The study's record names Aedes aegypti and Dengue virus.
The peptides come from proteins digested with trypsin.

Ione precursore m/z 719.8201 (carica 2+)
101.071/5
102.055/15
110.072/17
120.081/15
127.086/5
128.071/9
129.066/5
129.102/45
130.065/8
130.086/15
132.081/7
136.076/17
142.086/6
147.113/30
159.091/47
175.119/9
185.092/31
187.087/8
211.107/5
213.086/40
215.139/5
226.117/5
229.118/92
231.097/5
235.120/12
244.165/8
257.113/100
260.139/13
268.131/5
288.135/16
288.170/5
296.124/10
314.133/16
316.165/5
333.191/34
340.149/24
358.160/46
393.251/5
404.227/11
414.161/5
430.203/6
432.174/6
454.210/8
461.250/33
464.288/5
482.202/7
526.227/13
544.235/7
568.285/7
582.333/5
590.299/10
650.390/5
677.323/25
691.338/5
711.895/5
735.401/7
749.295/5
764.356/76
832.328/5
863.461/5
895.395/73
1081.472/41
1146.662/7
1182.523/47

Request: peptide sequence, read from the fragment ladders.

Precursor m/z = 719.8201, charge = 2+, neutral mass = 1437.626 Da.

y ions in order from the C-terminus, measured from water plus a proton (19.018):
y1 147.113: +128.095 = K
y2 333.191: +186.078 = W
y3 404.227: +71.036 = A
y4 461.250: +57.023 = G
y6 677.323: +216.073 = a gap (could be D + T, or E + S, in either order)
y7 764.356: +87.033 = S
y8 895.395: +131.039 = M
y9 1081.472: +186.077 = W
y10 1182.523: +101.051 = T
Between the last y ion and the whole peptide (MH+): 256.11 = perhaps Q + Q

Series: b; read from: N-terminus; start: a proton (1.007):
b1 128.071: +127.064 = T with the terminal +26.02
b2 257.113: +129.042 = E
b3 358.160: +101.047 = T
b4 544.235: +186.075 = W

These singly charged ions give only part of the sequence: [+26.0157]-TETWMS[216.073]GAWK.

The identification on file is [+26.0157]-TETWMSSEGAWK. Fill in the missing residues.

216.073: SE, 216.075 by calculation
The peptide's calculated mass is 1437.623 Da.

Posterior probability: 85%
Fragment matches:
m/z 101.071: GA-CO internal
m/z 102.055: imm E
m/z 128.071: b1
m/z 129.066: GA internal
m/z 129.102: y1-H2O
m/z 130.086: y1-NH3
m/z 147.113: y1
m/z 159.091: imm W
m/z 213.086: ET-H2O internal
m/z 229.118: a2
m/z 231.097: ET internal
m/z 257.113: b2
m/z 260.139: TW-CO internal
m/z 288.135: TW internal
m/z 316.165: y2-NH3
m/z 333.191: y2
m/z 340.149: b3-H2O
m/z 358.160: b3
m/z 404.227: y3
m/z 461.250: y4
m/z 526.227: b4-H2O
m/z 544.235: b4
m/z 677.323: y6
m/z 764.356: y7
m/z 895.395: y8
m/z 1081.472: y9
m/z 1182.523: y10